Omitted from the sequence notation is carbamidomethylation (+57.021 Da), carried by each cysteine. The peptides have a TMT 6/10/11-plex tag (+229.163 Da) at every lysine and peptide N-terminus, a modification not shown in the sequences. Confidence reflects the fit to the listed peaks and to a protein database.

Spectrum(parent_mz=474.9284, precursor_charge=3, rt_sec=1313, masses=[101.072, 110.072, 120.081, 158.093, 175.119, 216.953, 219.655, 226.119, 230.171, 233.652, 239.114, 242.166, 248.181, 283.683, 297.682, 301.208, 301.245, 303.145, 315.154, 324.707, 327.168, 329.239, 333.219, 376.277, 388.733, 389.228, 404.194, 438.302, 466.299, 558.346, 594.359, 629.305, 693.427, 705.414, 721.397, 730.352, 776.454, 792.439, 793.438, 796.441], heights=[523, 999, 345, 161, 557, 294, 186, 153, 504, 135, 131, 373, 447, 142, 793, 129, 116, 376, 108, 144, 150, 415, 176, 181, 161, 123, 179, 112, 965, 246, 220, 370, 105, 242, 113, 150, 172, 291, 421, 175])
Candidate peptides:
  VHQVTPQTHF (99%)
Elemental formula: C62[13C]4H100N17[15N]O17; Monoisotopic mass: 1421.7618 Da; Precursor mass error: +1.1 ppm; Explained intensity: 62%; Bonds covered: 7 of 9; Termini: one end was not made by the enzyme
What each peak is:
  303.145 y2
  404.194 y3
  629.305 y5
  315.154 y5²⁺
  730.352 y6
  329.239 b1
  466.299 b2
  233.652 b2²⁺
  594.359 b3
  297.682 b3²⁺
  693.427 b4
  388.733 b5-H2O²⁺
  389.228 b5-NH3²⁺
  301.245 a1
  438.302 a2
  226.119 internal PQ
  239.114 internal TH
  327.168 internal TPQ
  101.072 imm. Q
  110.072 imm. H
  120.081 imm. F
  230.171 cleaved tag

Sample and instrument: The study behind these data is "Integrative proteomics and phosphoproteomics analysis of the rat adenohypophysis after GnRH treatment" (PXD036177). Taxon: Rattus norvegicus. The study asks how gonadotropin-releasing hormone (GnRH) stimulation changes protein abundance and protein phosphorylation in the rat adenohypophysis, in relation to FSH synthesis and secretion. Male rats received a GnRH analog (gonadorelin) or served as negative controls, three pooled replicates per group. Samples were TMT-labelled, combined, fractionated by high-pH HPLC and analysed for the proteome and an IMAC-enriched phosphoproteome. The sample: material: adenohypophysis; multiplexed conditions: negative control and GnRH (gonadorelin) treated. The peptides come from proteins digested with trypsin. Instrument: Q Exactive HF, HCD.